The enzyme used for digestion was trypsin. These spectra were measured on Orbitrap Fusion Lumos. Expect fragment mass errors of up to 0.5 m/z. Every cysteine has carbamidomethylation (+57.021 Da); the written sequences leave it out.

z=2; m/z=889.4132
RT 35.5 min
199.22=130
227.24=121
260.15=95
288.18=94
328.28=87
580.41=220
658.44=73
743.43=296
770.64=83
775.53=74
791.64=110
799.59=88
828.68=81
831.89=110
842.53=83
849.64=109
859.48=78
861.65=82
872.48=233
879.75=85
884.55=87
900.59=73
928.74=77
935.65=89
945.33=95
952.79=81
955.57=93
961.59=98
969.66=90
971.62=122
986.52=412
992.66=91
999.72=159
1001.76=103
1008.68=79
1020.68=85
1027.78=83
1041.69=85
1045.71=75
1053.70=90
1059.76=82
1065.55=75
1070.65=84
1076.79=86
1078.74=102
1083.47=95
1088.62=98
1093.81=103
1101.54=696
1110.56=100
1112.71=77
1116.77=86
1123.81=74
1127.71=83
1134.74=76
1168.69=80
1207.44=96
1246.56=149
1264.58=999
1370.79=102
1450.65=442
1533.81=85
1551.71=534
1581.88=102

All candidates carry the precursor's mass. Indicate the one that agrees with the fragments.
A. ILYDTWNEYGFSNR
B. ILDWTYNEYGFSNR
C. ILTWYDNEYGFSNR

Candidate C, ILTWYDNEYGFSNR. The number of matched b and y ions is 6 for A, 6 for B and 10 for C.

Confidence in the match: 0.99
Annotation: y5 = 580.41; y6 = 743.43; y7 = 872.48; y8 = 986.52; y9 = 1101.54; y10 = 1264.58; y11 = 1450.65; y12 = 1551.71; b2 = 227.24; b3 = 328.28; y10-H2O = 1246.56; y12-H2O = 1533.81; b6-NH3 = 775.53; a2 = 199.22